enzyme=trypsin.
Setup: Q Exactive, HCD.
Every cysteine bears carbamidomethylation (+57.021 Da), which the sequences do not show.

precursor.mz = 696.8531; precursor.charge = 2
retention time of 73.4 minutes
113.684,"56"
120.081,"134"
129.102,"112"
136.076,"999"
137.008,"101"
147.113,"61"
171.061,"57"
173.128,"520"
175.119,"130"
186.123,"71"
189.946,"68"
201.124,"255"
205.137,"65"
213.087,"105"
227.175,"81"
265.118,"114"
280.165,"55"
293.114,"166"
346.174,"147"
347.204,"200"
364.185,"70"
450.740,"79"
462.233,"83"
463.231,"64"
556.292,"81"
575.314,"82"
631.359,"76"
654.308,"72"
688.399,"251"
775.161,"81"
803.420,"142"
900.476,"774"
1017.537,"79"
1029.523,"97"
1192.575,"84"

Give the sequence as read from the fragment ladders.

Precursor at m/z 696.8531 and 2+, hence neutral mass 1391.692 Da.

Beginning at water plus a proton (19.018), read the y ions from the C-terminus:
y1 175.119: +156.101 = R
y3 347.204: +172.085 = perhaps A + T (order unknown)
y4 462.233: +115.029 = D
y5 575.314: +113.081 = L/I
y6 688.399: +113.085 = L/I
y7 803.420: +115.021 = D
y8 900.476: +97.056 = P
y9 1029.523: +129.047 = E
y10 1192.575: +163.052 = Y
From the last y ion up to MH+: 200.12 = perhaps L/I + S, or T + V (order unknown)

b ladder, read from the N-terminal end, beginning with a proton (1.007):
b2 201.124: +200.117 = perhaps L/I + S, or T + V (order unknown)
b3 364.185: +163.061 = Y

That gives (200.117 Da)YEPDLLD(172.085 Da)R; these steps do not settle the rest. L stands for leucine or isoleucine, which have the same mass.

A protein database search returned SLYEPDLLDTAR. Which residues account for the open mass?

SL weighs 200.116, for the gap of 200.117.
TA weighs 172.085, for the gap of 172.085.
Its calculated mass is 1391.693 Da, and the precursor gives 1391.692.

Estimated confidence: very strong
Matched peaks:
136.076 → immonium Y
173.128 → a(2)
175.119 → y(1)
201.124 → b(2)
213.087 → int. PD
227.175 → int. LL
265.118 → int. YE-CO
293.114 → int. YE
346.174 → b(3)-H2O
347.204 → y(3)
364.185 → b(3)
450.740 → y(8)++
462.233 → y(4)
575.314 → y(5)
688.399 → y(6)
803.420 → y(7)
900.476 → y(8)
1029.523 → y(9)
1192.575 → y(10)